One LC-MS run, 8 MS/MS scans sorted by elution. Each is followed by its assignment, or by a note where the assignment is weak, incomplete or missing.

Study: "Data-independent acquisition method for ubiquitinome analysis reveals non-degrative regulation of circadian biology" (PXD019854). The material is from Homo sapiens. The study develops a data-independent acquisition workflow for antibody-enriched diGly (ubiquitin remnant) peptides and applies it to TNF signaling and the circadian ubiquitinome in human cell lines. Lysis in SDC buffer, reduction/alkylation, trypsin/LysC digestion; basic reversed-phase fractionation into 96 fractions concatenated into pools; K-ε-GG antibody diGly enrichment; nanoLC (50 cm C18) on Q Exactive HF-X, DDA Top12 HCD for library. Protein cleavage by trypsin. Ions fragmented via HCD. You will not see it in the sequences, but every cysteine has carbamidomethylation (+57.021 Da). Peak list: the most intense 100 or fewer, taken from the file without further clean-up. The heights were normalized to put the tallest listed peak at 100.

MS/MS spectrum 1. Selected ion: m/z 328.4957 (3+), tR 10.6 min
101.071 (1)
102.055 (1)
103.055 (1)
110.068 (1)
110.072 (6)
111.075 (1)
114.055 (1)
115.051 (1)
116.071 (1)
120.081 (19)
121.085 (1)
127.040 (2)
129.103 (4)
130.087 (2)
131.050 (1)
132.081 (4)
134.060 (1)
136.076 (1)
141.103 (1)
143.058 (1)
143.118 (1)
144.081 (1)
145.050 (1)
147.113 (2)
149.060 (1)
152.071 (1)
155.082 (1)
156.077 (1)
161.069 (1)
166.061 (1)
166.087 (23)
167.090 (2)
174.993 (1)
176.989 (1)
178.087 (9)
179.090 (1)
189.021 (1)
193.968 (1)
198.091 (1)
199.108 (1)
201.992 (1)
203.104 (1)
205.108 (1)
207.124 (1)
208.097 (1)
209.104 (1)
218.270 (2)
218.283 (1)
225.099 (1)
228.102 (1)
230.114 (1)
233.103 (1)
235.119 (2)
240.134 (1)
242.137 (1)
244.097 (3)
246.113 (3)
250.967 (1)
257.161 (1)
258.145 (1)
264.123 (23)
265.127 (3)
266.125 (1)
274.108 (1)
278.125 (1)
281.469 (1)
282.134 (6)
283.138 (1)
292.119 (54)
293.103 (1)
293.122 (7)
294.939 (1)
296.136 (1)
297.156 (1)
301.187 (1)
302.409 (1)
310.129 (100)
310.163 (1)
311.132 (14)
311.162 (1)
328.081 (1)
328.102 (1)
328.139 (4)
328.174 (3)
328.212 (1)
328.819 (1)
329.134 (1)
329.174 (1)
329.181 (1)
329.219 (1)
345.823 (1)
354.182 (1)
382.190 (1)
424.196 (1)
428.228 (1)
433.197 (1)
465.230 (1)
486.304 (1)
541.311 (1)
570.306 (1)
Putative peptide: no confident match

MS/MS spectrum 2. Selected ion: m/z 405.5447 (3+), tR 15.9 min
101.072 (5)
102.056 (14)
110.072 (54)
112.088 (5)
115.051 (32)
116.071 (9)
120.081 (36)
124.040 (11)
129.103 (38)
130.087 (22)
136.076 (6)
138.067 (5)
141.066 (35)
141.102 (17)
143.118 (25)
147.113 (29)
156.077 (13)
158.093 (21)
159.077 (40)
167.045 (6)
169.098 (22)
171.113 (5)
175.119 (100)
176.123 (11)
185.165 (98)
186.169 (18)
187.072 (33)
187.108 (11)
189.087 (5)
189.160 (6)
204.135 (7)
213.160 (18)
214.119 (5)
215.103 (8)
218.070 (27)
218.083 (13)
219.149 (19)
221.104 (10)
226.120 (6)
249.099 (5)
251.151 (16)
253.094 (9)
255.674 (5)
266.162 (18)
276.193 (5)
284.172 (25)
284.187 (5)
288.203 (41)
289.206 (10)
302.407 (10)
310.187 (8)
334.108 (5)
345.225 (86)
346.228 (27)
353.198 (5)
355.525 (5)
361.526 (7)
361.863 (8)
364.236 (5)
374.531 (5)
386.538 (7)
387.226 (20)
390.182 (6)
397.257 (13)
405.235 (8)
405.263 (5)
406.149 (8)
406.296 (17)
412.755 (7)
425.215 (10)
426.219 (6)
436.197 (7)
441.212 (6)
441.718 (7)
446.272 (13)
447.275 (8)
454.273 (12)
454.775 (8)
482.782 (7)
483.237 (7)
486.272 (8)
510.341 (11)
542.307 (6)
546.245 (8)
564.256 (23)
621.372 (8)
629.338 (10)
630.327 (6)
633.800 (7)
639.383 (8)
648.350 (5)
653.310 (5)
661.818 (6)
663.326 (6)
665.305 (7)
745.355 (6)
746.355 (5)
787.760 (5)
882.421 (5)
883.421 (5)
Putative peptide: GEM[Oxidation]K[GG]ELLHK
Confidence: 0.95
Residues whose order the peaks leave open: none
Explained peaks:
imm. E 102.056
imm. H 110.072
y1-H2O+ 129.103
y1-NH3+ 130.087
y1+ 147.113
a2+ 159.077
b2+ 187.072
y4++ 255.674
y2-H2O+ 266.162
y2+ 284.172
b3+ 334.108
y8+++ 386.538
y3+ 397.257
y4+ 510.341
y5-H2O+ 621.372
y5+ 639.383

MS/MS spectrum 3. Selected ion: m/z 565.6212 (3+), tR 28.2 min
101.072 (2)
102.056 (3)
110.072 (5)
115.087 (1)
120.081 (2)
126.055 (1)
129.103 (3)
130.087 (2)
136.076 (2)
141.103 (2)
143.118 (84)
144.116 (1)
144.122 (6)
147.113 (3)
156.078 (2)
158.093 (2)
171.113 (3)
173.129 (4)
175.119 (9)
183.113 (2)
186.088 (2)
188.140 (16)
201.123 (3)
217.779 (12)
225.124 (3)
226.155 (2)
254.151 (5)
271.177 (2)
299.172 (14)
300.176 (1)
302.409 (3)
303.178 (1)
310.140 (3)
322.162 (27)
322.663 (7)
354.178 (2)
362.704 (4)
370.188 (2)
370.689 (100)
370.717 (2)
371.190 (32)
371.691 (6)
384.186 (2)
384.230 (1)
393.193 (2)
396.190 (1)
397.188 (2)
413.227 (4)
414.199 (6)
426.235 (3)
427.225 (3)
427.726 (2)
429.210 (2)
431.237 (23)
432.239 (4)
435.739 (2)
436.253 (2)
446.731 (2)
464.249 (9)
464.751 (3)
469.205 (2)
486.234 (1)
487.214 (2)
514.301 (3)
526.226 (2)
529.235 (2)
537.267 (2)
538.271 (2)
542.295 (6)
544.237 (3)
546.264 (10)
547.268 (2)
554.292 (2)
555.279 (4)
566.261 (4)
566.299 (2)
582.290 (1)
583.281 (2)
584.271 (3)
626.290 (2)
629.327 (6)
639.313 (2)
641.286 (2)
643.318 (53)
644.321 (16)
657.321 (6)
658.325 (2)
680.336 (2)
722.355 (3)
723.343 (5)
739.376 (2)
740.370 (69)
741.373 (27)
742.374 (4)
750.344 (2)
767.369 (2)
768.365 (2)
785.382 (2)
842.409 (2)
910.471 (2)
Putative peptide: no confident match

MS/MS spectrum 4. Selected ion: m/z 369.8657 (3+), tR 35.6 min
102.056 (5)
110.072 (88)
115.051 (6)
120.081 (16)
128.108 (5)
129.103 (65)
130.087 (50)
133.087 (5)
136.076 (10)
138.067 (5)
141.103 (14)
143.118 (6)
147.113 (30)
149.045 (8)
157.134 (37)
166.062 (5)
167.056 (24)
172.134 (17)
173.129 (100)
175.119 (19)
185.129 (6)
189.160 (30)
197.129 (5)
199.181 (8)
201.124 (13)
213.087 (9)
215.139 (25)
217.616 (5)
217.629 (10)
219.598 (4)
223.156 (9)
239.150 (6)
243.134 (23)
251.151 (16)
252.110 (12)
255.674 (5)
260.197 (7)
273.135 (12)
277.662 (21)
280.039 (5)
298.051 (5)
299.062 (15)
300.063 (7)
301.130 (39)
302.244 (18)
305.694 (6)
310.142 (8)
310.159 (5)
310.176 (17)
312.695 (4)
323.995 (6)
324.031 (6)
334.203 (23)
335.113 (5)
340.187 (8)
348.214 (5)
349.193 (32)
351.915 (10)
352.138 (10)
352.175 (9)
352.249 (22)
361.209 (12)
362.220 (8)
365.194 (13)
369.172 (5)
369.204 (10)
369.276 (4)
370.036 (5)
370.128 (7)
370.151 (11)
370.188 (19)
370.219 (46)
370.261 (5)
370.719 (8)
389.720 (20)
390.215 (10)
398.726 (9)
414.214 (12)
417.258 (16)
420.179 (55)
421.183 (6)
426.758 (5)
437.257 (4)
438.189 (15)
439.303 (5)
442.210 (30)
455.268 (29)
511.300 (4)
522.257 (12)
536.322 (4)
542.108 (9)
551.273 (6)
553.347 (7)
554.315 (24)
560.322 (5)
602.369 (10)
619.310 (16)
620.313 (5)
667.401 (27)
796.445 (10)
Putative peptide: K[GG]FVPPDYK
Confidence: 0.55
Other contenders: something else, 0.45
Explained peaks:
imm. F 120.081
y1-H2O+ 129.103
y1-NH3+ 130.087
imm. Y 136.076
y1+ 147.113
y5++ 310.159
y2+ 310.176
a2+ 362.220
b2+ 390.215
y4+ 522.257
y5+ 619.310
y5+ isotope 620.313

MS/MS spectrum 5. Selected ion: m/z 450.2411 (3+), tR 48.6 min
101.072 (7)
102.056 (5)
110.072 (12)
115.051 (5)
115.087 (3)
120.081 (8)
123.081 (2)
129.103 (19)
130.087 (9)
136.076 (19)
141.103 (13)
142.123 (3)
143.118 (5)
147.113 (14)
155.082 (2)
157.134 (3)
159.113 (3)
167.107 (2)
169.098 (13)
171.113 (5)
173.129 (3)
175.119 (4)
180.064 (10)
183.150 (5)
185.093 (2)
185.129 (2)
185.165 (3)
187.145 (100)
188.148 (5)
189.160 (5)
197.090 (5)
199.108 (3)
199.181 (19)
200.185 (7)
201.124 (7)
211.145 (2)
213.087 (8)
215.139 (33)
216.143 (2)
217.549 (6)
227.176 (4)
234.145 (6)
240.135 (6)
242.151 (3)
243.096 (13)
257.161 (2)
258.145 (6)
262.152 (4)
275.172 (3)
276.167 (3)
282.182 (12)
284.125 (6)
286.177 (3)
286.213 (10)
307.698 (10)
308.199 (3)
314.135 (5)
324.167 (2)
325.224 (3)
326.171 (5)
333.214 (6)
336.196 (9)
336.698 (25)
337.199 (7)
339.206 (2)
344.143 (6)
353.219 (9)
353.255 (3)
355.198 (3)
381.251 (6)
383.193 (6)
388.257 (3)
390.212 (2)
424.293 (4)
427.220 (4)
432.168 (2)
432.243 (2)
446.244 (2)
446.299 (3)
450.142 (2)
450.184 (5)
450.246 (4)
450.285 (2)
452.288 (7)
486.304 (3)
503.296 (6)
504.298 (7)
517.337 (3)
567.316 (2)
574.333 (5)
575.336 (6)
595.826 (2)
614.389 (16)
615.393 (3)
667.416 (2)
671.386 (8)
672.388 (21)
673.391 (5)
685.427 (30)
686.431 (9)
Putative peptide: TPDLYEK[GG]LQK
Confidence: 0.75
Other contenders: something else, 0.25
Explained peaks:
imm. Q 101.072
imm. E 102.056
y1-H2O+ 129.103
y1-NH3+ 130.087
imm. Y 136.076
y1+ 147.113
a2+ 171.113
b2+ 199.108
y2-H2O+ 257.161
y2-NH3+ 258.145
y2+ 275.172
b3+ 314.135
y3+ 388.257
b4+ 427.220
precursor+++ 450.246

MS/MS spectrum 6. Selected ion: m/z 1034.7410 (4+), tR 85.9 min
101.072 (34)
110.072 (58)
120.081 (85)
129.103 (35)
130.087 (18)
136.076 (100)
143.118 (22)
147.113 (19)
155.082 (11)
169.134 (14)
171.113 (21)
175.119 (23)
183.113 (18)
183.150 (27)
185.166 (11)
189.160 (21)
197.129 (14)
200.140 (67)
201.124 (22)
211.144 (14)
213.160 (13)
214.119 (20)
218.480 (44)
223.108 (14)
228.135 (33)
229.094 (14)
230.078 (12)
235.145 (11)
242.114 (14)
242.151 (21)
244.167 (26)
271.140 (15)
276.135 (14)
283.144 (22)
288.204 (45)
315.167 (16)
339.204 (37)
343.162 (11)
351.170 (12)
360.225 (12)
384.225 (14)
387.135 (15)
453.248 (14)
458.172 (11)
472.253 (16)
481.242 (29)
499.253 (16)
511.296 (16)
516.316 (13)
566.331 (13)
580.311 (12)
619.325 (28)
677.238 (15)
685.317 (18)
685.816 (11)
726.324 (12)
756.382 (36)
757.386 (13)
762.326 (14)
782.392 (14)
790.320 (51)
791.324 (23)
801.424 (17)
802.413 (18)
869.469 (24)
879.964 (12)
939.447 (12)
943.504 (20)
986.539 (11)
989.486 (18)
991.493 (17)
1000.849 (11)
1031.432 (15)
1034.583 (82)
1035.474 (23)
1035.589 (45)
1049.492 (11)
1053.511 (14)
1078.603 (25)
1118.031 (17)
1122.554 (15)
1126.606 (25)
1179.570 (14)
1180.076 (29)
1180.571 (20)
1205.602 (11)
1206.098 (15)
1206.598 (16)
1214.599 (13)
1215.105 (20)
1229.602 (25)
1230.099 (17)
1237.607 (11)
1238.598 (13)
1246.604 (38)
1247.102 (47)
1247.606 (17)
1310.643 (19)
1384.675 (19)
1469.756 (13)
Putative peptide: unidentified

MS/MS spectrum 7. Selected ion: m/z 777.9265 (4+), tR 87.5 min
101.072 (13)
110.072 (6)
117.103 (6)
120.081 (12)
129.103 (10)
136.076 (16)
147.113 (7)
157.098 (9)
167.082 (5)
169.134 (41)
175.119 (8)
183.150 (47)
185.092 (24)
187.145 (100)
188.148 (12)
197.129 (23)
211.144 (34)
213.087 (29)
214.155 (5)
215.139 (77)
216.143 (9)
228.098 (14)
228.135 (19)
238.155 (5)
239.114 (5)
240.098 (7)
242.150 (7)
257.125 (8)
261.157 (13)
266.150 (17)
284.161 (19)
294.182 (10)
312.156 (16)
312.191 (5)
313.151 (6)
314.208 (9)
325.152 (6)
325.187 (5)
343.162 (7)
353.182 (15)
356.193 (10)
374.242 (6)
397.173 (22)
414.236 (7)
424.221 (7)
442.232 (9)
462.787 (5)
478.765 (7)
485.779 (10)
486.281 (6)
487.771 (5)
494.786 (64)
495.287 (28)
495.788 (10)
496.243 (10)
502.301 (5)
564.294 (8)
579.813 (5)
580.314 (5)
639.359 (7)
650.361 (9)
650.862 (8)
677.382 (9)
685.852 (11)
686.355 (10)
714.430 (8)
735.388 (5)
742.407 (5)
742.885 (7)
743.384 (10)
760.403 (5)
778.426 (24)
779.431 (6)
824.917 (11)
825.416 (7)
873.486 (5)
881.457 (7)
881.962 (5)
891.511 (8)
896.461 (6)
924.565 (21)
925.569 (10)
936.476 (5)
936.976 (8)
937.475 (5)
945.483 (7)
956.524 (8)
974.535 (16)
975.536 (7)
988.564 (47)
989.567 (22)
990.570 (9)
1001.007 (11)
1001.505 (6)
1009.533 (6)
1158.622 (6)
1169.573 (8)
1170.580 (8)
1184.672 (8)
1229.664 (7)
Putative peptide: ASSPVPLPPVTHLDLTPSPDVPLTIM[Oxidation]K[GG]R
Confidence: 0.90
Residues whose order the peaks leave open: A1-P4, P6-T16, P17-S18, P19-V21, L23-T24, M26-K27
Explained peaks:
imm. H 110.072
y1+ 175.119
b3-H2O+ 228.098
internal-SPV-H2O 266.150
internal-SPV 284.161
internal-PVP 294.182
internal-PDV 312.156
internal-LTP 312.191
b4-H2O+ 325.152
b4+ 343.162
internal-PSPD 397.173
a5+ 414.236
b5-H2O+ 424.221
b5+ 442.232
y7-CH4SO++ 462.787
y7-H2O++ 485.779
y7-H2O++ isotope 486.281
y7++ 494.786
y7++ isotope 495.287
y7++ 2nd isotope 495.788
internal-PSPDV 496.243
y3+ 564.294
y10++ 650.361
y10++ isotope 650.862
y4+ 677.382
y5-CH4SO+ 714.430
y12++ 742.407
y6+ 891.511
y7-CH4SO+ 924.565
y7-CH4SO+ isotope 925.569
y7+ 988.564
y7+ isotope 989.567
y7+ 2nd isotope 990.570
Further peaks fit a co-eluting peptide: TLVQQLYTTLCIEQHQLNK, charge 3, m/z 777.41; its peaks: y1+ 147.113, b2+ 215.139, y2+ 261.157, b3+ 314.208, y3+ 374.242, y4+ 502.301, y5+ 639.359, y7+ 896.461, y9+ 1169.573

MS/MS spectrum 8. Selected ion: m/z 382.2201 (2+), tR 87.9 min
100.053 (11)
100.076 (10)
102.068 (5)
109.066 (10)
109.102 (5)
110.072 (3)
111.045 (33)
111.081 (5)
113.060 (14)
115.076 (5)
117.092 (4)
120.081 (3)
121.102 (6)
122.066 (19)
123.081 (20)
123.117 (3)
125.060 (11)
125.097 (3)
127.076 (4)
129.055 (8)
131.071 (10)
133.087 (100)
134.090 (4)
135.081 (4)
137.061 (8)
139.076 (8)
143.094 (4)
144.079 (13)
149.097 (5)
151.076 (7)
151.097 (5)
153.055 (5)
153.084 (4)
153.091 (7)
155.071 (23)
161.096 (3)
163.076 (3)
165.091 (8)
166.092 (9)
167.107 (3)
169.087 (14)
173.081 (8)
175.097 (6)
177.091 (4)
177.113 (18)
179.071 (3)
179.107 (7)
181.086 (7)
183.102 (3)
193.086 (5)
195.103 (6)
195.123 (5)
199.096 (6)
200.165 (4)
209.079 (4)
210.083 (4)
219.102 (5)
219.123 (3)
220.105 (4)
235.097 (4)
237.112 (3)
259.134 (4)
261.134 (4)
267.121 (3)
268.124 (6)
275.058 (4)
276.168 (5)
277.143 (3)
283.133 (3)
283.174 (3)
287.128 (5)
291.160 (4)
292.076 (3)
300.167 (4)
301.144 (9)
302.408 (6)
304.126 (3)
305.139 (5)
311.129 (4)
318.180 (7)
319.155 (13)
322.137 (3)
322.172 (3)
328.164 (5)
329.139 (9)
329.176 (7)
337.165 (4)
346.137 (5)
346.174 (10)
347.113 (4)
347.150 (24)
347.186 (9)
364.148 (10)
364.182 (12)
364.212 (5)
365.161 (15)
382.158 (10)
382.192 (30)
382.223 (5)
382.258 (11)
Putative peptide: not identified